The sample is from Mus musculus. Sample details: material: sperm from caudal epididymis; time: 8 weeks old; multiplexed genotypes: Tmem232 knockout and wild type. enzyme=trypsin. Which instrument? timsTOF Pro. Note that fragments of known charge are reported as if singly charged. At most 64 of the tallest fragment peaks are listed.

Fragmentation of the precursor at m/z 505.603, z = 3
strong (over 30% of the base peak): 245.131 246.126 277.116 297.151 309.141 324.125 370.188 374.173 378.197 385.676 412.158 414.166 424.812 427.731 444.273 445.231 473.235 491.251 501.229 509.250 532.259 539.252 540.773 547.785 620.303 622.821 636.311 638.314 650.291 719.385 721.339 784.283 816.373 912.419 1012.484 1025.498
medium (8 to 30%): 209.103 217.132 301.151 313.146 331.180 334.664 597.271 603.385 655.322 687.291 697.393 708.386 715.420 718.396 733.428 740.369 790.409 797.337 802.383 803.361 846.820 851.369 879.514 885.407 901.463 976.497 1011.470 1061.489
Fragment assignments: nothing assigned
Proposed peptides: unidentified
Measured neutral mass: 1513.787 Da